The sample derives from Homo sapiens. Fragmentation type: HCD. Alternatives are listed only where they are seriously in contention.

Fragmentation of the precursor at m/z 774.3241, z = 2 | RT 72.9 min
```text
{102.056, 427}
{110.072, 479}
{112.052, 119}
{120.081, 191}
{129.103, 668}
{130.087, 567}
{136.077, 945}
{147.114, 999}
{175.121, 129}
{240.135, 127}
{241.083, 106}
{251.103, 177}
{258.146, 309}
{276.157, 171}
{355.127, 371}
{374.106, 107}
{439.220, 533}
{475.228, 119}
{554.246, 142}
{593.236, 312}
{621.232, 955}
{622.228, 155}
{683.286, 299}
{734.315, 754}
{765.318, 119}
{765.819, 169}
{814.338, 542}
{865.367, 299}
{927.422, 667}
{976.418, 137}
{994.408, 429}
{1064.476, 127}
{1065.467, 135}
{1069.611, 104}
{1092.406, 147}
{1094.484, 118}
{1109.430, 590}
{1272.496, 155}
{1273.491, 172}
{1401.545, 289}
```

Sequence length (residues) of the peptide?
Residues: 12.

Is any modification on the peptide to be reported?
Yes, the peptide bears cyclisation to pyroglutamate on the N-terminus.

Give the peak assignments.
147.114 y1 +K; 276.157 y2 +E; 439.220 y3 +Y; 554.246 y4 +D; 683.286 y5 +E; 814.338 y6 +M; 927.422 y7 +L; 1064.476 y8 +H; 241.083 b2 +[Gln->pyro-Glu]-QE; 355.127 b3 +N; 621.232 b5 +EH; 734.315 b6 +L; 865.367 b7 +M; 994.408 b8 +E; 1109.430 b9 +D; 1272.496 b10 +Y; 1401.545 b11 +E; 129.103 y1-H2O; 130.087 y1-NH3; 258.146 y2-H2O; 1092.406 b9-NH3; 593.236 a5; 765.318 precursor-H2O²⁺; 765.819 precursor-NH3²⁺; 102.056 E immonium; 110.072 H immonium; 136.077 Y immonium; 1273.491 b10+i

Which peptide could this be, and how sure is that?
- [Gln->pyro-Glu]-QENEHLMEDYEK (99%)

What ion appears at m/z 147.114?
m/z 147.114 corresponds to y1, i.e. the last residue (K), charge 1+.

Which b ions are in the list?
b2, b3, b5, b6, b7, b8, b9, b10 and b11.